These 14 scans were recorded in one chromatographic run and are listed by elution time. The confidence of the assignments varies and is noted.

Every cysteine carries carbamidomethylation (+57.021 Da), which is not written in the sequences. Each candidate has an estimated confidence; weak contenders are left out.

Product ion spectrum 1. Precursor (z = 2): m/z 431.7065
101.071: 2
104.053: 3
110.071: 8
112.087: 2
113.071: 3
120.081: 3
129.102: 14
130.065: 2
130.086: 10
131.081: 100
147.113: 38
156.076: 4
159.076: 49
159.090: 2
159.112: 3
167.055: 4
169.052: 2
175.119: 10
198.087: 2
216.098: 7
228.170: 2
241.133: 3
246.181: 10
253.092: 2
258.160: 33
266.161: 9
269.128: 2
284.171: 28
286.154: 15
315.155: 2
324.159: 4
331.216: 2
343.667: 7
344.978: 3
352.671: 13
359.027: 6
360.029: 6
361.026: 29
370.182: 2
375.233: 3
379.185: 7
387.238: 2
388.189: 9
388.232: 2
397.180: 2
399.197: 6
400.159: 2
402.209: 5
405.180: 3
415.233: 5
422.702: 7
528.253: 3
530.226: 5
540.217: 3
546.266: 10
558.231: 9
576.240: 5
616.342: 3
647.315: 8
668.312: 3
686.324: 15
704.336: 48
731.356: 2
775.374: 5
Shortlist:
  SAGTFDHK 0.99
Molecular formula: C37H55N11O13
Explained peaks:
* 131.08 = a2
* 159.08 = b2
* 704.34 = y6
* 147.11 = y1
* 284.17 = y2
* 686.32 = y6-H2O
* 129.10 = y1-H2O
* 352.67 = y6++
* 130.09 = y1-NH3
* 546.27 = y4
* 388.19 = y7++
* 266.16 = y2-H2O
* 647.32 = y5
* 110.07 = immonium H
* 379.19 = y7-H2O++
* 422.70 = precursor-H2O++
* 216.10 = b3
* 343.67 = y6-H2O++
* 399.20 = y3
* 775.37 = y7
* 324.16 = y5++
* 528.25 = y4-H2O
* 120.08 = immonium F
* 253.09 = int DH
* 400.16 = int FDH
* 315.16 = y5-H2O++
* 198.09 = b3-H2O

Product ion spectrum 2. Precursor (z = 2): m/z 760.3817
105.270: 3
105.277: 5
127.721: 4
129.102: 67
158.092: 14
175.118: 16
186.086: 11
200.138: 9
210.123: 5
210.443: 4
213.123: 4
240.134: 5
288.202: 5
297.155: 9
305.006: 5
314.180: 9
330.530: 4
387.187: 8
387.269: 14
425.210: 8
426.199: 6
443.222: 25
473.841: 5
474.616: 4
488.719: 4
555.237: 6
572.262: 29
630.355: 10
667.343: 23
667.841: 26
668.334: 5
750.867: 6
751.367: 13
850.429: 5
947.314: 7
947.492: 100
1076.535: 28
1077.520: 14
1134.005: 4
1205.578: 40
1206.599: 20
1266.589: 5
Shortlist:
  NAKEEPGYGADVLR selected as M+1 0.99
Molecular formula: C65H103N19O23
Explained peaks:
* 947.49 = y9
* 1205.58 = y11
* 572.26 = b5
* 1076.54 = y10
* 667.84 = y12++ M+1
* 443.22 = b4
* 667.34 = y12++
* 175.12 = y1
* 387.27 = y3
* 158.09 = a2
* 751.37 = precursor-NH3++
* 186.09 = b2
* 630.36 = y6
* 314.18 = b3
* 200.14 = int AK
* 297.16 = b3-NH3
* 425.21 = b4-H2O
* 387.19 = int KEE
* 426.20 = b4-NH3
* 555.24 = b5-NH3
* 750.87 = precursor-H2O++
* 288.20 = y2
* 850.43 = y8

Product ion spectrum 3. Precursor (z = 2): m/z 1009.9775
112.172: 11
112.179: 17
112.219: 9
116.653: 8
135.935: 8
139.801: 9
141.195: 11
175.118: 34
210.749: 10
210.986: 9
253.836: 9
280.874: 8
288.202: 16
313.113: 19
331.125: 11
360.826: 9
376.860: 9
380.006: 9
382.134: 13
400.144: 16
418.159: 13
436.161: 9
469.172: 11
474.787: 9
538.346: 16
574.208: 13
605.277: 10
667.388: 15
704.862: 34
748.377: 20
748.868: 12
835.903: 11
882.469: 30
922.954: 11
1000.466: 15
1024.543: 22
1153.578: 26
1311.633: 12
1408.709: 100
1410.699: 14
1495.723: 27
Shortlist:
  SSSSSSSPSAEAASQEHLLR selected as M+1 0.99
Molecular formula: C80H132N26O35
Explained peaks:
* 1408.71 = y13
* 175.12 = y1
* 704.86 = y13++
* 882.47 = y7
* 1495.72 = y14
* 1153.58 = y10
* 1024.54 = y9
* 748.38 = y14++
* 538.35 = y4
* 288.20 = y2
* 667.39 = y5
* 1000.47 = precursor-H2O++
* 418.16 = b5-H2O
* 1311.63 = y12
* 331.13 = b4-H2O
* 436.16 = b5

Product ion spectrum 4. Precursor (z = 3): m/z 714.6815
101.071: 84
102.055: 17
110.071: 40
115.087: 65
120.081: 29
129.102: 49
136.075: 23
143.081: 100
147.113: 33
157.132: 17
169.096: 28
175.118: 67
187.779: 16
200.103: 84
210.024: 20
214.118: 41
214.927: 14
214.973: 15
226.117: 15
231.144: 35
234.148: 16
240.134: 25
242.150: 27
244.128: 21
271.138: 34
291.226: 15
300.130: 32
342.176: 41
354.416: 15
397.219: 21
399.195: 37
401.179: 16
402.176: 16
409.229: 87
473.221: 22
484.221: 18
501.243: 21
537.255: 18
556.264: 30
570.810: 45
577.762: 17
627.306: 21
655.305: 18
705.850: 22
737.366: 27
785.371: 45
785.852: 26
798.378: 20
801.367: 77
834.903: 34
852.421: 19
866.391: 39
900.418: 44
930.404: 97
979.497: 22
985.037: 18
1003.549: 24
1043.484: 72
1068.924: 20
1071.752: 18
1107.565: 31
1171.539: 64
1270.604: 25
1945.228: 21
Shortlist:
  AAAQMVGNQVQIESSAM[+15.9949]PHR selected as M+1 0.99
Molecular formula: C87H145N29O30S2
Explained peaks:
* 143.08 = b2
* 930.40 = y8
* 409.23 = y3
* 200.10 = int AQ
* 101.07 = immonium Q
* 801.37 = y7
* 1043.48 = y9
* 175.12 = y1
* 115.09 = a2
* 1171.54 = y10
* 785.37 = y14++
* 900.42 = y16++
* 214.12 = b3
* 342.18 = b4
* 110.07 = immonium H
* 399.20 = int VGNQ
* 834.90 = y15++
* 271.14 = int AAQ
* 300.13 = int GNQ
* 556.26 = y4
* 737.37 = y7-CH4SO
* 242.15 = int QI
* 1270.60 = y11
* 473.22 = b5
* 979.50 = y9-CH4SO
* 627.31 = y5
* 577.76 = y10-NH3++
* 102.06 = immonium E
* 402.18 = int AAQM
* 401.18 = y7++

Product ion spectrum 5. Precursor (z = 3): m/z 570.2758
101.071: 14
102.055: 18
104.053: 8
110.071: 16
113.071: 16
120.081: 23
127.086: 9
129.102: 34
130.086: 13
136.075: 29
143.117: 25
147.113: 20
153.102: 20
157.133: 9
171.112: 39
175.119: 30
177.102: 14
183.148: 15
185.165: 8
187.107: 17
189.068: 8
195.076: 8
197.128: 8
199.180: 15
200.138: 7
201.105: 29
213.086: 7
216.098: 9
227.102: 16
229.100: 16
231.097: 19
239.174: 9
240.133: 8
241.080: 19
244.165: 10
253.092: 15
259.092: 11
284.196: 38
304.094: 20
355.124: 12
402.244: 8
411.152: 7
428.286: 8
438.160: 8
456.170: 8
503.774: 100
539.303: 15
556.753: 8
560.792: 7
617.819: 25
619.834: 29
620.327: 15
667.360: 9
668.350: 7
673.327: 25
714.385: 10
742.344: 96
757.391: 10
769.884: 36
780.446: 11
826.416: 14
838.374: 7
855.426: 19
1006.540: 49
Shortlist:
  EENTPMPELQHNIR selected as M+1 0.99
Molecular formula: C71H114N22O25S
Explained peaks:
* 503.77 = y8++
* 1006.54 = y8
* 175.12 = y1
* 617.82 = y10++
* 241.08 = b2-H2O
* 231.10 = a2
* 102.06 = a1
* 110.07 = immonium H
* 539.30 = y4
* 101.07 = immonium Q
* 355.12 = b3-H2O
* 780.45 = y6
* 259.09 = b2
* 667.36 = y5
* 402.24 = y3
* 104.05 = immonium M
* 456.17 = b4-H2O
* 668.35 = y11++

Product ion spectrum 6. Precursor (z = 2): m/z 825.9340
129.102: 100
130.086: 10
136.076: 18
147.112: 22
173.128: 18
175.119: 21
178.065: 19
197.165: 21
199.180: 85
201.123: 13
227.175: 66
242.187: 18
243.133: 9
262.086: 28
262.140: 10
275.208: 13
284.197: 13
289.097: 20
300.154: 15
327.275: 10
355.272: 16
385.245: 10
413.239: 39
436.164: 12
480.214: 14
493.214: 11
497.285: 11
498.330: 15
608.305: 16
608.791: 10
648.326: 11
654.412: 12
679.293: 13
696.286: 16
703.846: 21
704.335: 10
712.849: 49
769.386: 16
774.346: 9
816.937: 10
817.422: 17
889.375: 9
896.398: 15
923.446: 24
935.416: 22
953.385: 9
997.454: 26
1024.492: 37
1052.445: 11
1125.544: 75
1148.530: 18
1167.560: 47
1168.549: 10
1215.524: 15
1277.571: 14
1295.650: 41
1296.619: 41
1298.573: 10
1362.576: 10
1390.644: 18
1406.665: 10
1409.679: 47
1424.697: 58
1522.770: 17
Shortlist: no confident match

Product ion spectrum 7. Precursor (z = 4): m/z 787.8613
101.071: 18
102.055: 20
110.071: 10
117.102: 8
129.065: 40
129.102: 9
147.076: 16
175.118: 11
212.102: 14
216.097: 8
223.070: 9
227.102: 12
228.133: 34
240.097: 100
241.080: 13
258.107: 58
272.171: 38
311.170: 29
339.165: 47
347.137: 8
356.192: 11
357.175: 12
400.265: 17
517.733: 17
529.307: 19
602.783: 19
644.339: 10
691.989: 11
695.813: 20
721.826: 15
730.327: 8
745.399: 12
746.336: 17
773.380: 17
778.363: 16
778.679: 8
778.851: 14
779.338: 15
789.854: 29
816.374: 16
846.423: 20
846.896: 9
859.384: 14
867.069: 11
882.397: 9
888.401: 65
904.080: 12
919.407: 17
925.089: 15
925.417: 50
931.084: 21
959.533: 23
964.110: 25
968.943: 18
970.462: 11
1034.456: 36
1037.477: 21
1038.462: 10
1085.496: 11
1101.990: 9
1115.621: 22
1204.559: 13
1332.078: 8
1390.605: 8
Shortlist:
  EQVQSELMEHSSALSTGEGINM[+15.9949]EDEKPR selected as M+1 0.99
Molecular formula: C127H207N37O52S2
Explained peaks:
* 240.10 = b2-H2O
* 888.40 = y24+++
* 258.11 = b2
* 925.42 = y17++
* 339.17 = b3-H2O
* 272.17 = y2
* 1034.46 = y8
* 228.13 = int QV
* 789.85 = y14++
* 964.11 = y26+++
* 931.08 = y25+++
* 1037.48 = y19++
* 102.06 = a1
* 695.81 = y12++
* 602.78 = y10++
* 529.31 = y4
* 101.07 = immonium Q
* 968.94 = y18++
* 517.73 = y8++
* 400.27 = y3
* 746.34 = y13++
* 773.38 = y6
* 816.37 = y22+++
* 859.38 = y23+++
* 241.08 = b2-NH3
* 1204.56 = y10
* 357.18 = b3
* 356.19 = int QVQ
* 970.46 = y8-CH4SO
* 691.99 = y19+++
* 175.12 = y1
* 644.34 = y5
* 110.07 = immonium H
* 1101.99 = y20++
* 1390.61 = y12
* 778.68 = y21+++
* 1332.08 = y24++
* 216.10 = int QS

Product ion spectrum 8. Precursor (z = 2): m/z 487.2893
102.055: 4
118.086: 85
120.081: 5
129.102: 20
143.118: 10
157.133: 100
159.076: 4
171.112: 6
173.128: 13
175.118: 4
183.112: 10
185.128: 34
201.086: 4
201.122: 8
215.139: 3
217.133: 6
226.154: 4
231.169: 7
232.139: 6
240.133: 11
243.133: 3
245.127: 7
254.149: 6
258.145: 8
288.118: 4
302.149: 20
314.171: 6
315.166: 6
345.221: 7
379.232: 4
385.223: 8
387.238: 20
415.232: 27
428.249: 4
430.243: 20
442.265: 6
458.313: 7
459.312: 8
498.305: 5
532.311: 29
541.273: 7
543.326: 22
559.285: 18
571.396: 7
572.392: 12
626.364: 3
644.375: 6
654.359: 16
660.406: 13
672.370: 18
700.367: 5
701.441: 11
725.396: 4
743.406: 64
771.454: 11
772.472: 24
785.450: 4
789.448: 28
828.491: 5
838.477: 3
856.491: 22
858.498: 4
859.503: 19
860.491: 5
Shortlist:
  ALEKPFGIV 0.98
Molecular formula: C47H76N10O12
Explained peaks:
* 157.13 = a2
* 118.09 = y1
* 743.41 = b7
* 185.13 = b2
* 532.31 = y5
* 789.45 = y7
* 415.23 = int PFGI
* 856.49 = b8
* 302.15 = int PFG
* 430.24 = int KPFG
* 660.41 = y6
* 240.13 = int EK-H2O
* 143.12 = int GI-CO
* 258.15 = int EK
* 231.17 = y2
* 245.13 = int PF
* 314.17 = b3
* 442.27 = b4
* 217.13 = int PF-CO
* 171.11 = int GI
* 120.08 = immonium F
* 828.49 = a8
* 102.06 = immonium E
* 226.15 = int KP
* 725.40 = b7-H2O
* 838.48 = b8-H2O
* 243.13 = int LE
* 215.14 = int LE-CO

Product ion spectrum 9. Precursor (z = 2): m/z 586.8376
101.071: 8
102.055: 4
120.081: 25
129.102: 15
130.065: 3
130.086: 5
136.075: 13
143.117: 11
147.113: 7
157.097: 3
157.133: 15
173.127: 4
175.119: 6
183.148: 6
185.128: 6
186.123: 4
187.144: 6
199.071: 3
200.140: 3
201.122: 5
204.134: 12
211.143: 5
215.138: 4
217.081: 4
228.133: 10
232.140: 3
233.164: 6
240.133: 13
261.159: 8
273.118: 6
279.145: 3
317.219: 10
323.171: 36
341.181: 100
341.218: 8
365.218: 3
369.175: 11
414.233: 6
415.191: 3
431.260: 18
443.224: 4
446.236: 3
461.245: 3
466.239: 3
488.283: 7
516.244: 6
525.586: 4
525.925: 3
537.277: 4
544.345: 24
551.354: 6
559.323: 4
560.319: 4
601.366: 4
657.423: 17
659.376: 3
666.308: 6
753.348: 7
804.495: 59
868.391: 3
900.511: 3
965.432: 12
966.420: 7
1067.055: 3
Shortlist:
  TD[-18.0106]GIFIINLGK 0.50
  T[-18.0106]DGIFIINLGK 0.30
The fragments leave the site open.
Explained peaks for the leading candidate:
* 341.18 = a4
* 804.50 = y7
* 120.08 = immonium F
* 544.35 = y5
* 431.26 = y4
* 657.42 = y6
* 129.10 = y1-H2O
* 204.13 = y2
* 369.18 = b4
* 317.22 = y3
* 341.22 = int IIN
* 147.11 = y1
* 488.28 = int FIIN
* 516.24 = b5
* 414.23 = y4-NH3
* 130.09 = y1-NH3
* 186.12 = y2-H2O
* 199.07 = b2

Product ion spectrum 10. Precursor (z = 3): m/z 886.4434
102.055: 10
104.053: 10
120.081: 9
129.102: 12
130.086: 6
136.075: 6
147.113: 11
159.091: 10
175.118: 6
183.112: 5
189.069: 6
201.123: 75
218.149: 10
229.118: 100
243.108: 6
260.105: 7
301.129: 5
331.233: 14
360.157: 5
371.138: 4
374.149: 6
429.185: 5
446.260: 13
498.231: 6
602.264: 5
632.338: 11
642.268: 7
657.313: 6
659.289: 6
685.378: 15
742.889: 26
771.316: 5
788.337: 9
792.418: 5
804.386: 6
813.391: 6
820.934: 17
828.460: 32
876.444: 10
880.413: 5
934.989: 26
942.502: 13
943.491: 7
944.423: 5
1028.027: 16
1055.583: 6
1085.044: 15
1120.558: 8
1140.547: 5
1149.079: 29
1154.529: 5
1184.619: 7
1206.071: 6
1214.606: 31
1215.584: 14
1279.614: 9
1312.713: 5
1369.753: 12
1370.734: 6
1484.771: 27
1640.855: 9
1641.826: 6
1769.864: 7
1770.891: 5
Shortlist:
  VEMGANWVEGVN[+0.9840]GKELNPVWDLAK selected as M+1 0.90
Molecular formula: C119H182N30O37S
Explained peaks:
* 229.12 = b2
* 201.12 = a2
* 828.46 = y7
* 1214.61 = y22++
* 1149.08 = y21++
* 1484.77 = y13
* 742.89 = y13++
* 934.99 = y17++
* 820.93 = y15++
* 1028.03 = y18++
* 1085.04 = y19++
* 685.38 = y12++
* 331.23 = y3
* 942.50 = y8
* 446.26 = y4
* 129.10 = y1-H2O
* 1369.75 = y12
* 632.34 = y5
* 147.11 = y1
* 876.44 = y16-H2O++
* 102.06 = immonium E
* 218.15 = y2
* 104.05 = immonium M
* 159.09 = immonium W
* 1640.86 = y15
* 788.34 = b7
* 1120.56 = y20++
* 260.11 = int MGA
* 1184.62 = y10
* 1055.58 = y9
* 374.15 = int MGAN
* 498.23 = int PVWD
* 130.09 = y1-NH3
* 189.07 = int MG
* 243.11 = int GAN
* 301.13 = int NW
* 1154.53 = b11-H2O
* 771.32 = b7-NH3
* 1312.71 = y11
* 360.16 = b3
* 429.19 = int GANW
* 602.26 = b6
* 792.42 = y14++

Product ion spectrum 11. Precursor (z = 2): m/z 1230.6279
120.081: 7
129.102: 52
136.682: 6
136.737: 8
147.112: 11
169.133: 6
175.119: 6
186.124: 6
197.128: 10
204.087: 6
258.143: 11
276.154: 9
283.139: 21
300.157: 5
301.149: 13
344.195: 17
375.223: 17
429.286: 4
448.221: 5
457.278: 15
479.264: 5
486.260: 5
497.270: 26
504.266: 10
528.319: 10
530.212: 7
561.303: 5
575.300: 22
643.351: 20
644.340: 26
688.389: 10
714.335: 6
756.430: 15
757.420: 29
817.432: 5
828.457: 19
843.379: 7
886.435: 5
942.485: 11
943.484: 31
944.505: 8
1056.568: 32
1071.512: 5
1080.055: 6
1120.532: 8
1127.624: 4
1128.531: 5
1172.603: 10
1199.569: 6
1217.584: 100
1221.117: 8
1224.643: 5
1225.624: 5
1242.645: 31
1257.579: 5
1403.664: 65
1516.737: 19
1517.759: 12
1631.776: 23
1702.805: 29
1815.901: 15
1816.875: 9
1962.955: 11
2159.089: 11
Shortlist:
  DGKPVFLADIWPSSEEIAEVEK selected as M+1 0.99
Molecular formula: C112H171N25O37
Explained peaks:
* 1217.58 = y11
* 1403.66 = y12
* 129.10 = y1-H2O
* 1056.57 = b10
* 943.48 = b9
* 1242.65 = b11
* 757.42 = b7
* 1702.81 = y15
* 497.27 = b5
* 644.34 = b6
* 1631.78 = y14
* 575.30 = y5
* 283.14 = b3-H2O
* 828.46 = b8
* 1516.74 = y13
* 344.20 = int PVF
* 375.22 = y3
* 1815.90 = y16
* 457.28 = int PVFL
* 301.15 = b3
* 1962.96 = y17
* 147.11 = y1
* 2159.09 = y19
* 258.14 = y2-H2O
* 504.27 = y4
* 688.39 = y6
* 197.13 = int PV
* 528.32 = int PVFLA
* 1172.60 = y21++
* 276.15 = y2
* 1221.12 = precursor-H2O++
* 1120.53 = y10
* 120.08 = immonium F
* 169.13 = int PV-CO
* 186.12 = int GK
* 1199.57 = y11-H2O
* 1080.06 = y19++
* 1224.64 = b11-H2O
* 817.43 = y7
* 486.26 = y4-H2O
* 300.16 = int LAD
* 479.26 = b5-H2O
* 1225.62 = b11-NH3
* 886.44 = b16++

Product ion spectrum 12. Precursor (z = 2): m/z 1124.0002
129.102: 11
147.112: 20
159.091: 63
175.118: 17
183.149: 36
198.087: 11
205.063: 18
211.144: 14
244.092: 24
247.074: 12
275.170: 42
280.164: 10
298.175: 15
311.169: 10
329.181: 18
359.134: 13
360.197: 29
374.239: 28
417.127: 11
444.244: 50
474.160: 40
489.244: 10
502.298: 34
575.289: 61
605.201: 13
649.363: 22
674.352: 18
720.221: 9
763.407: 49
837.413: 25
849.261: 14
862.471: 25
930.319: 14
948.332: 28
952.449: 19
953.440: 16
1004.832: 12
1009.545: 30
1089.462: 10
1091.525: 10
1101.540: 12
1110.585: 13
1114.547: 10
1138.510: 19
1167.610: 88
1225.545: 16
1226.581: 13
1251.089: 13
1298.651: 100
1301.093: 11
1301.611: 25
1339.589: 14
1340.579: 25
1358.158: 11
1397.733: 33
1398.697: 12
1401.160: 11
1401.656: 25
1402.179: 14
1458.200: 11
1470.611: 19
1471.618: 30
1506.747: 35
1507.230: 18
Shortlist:
  MDWGDDEVMGTFVNFGAVGAK selected as M+1 0.99
Molecular formula: C99H144N24O32S2
Explained peaks:
* 1298.65 = y13
* 1167.61 = y12
* 159.09 = immonium W
* 763.41 = y8
* 275.17 = y3
* 474.16 = int DWGD
* 502.30 = y6
* 1397.73 = y14
* 1009.55 = y10
* 374.24 = y4
* 948.33 = b8
* 862.47 = y9
* 649.36 = y7
* 147.11 = y1
* 849.26 = b7
* 930.32 = b8-H2O
* 359.13 = int DWG
* 605.20 = b5
* 1110.59 = y11
* 247.07 = b2
* 129.10 = y1-H2O
* 720.22 = b6

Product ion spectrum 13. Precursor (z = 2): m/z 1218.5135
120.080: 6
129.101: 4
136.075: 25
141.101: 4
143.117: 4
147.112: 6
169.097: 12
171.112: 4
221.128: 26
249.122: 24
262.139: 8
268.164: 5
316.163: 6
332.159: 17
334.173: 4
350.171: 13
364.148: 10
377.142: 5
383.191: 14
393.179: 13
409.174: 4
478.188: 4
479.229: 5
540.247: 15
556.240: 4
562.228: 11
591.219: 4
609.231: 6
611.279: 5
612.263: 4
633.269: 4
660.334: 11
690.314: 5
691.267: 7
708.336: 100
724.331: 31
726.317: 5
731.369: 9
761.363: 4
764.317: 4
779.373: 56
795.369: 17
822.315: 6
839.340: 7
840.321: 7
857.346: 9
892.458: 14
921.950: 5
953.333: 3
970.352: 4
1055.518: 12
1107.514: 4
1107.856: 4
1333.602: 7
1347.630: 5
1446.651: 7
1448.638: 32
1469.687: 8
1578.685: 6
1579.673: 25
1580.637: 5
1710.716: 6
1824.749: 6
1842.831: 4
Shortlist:
  TFTFDNMMN[+0.9840]DYYIAPAFMDK 0.99
Molecular formula: C111H154N22O34S3
Explained peaks:
* 708.34 = y6
* 779.37 = y7
* 1448.64 = y12
* 221.13 = a2
* 1579.67 = y13
* 136.08 = immonium Y
* 249.12 = b2
* 332.16 = b3-H2O
* 540.25 = y4
* 892.46 = y8
* 350.17 = b3
* 393.18 = y3
* 169.10 = int AP
* 1055.52 = y9
* 562.23 = int PAFMD
* 364.15 = int TFD
* 857.35 = b7
* 262.14 = y2
* 1333.60 = y11
* 839.34 = b7-H2O
* 840.32 = b7-NH3
* 316.16 = int PAF
* 120.08 = immonium F
* 1824.75 = y15
* 1710.72 = y14
* 147.11 = y1
* 479.23 = b4-H2O
* 377.14 = int FDN
* 611.28 = y5
* 141.10 = int AP-CO
* 478.19 = int TFDN
* 612.26 = b5
* 761.36 = y7-H2O
* 129.10 = y1-H2O

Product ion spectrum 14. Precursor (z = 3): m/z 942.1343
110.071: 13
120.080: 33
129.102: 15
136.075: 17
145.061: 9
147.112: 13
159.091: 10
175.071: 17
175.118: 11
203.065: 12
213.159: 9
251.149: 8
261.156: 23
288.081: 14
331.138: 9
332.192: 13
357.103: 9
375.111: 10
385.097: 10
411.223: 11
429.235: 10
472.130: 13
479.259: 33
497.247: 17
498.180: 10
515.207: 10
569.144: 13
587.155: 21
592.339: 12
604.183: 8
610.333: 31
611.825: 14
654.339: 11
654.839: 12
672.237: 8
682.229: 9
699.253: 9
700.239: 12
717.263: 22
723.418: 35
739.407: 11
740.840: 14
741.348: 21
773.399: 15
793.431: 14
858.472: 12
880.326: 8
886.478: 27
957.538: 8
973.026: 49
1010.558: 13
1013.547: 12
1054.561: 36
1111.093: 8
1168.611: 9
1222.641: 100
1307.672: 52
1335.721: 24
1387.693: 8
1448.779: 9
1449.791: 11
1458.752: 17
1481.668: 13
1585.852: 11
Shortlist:
  DSN[+0.9840]GDNLYPYVHLLPDGTLFIFANK 0.95
Molecular formula: C131H190N30O40
Explained peaks:
* 1222.64 = y11
* 973.03 = y17++
* 1054.56 = y18++
* 723.42 = int PYVHLL
* 479.26 = y4
* 120.08 = immonium F
* 610.33 = int PYVHL
* 1335.72 = y12
* 261.16 = y2
* 717.26 = b7
* 587.16 = b6-NH3
* 497.25 = int PYVH
* 136.08 = immonium Y
* 175.07 = a2
* 129.10 = y1-H2O
* 611.83 = y11++
* 288.08 = int N[+0.9840]GD
* 793.43 = y14++
* 147.11 = y1
* 332.19 = y3
* 472.13 = b5-H2O
* 1010.56 = y9
* 110.07 = immonium H
* 592.34 = y5
* 203.07 = b2
* 700.24 = b7-NH3
* 739.41 = y6
* 1585.85 = y14
* 375.11 = b4
* 699.25 = b7-H2O
* 357.10 = b4-H2O
* 880.33 = b8
* 1111.09 = y19++
* 251.15 = int HL
* 604.18 = b6

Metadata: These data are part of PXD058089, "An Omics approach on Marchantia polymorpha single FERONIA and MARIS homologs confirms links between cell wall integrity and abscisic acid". The analysed material came from Marchantia polymorpha. Sample conditions: run type: fraction series; material: thallus with rhizoids; pooled conditions: Tak-1, Tak-2, Mpfer-1, Mpmri-1; extract: strong cation exchange fractionation; fraction: SCX fraction 7. Peptides were generated by digestion with trypsin. Spectra from Q Exactive Plus, fragmentation method HCD.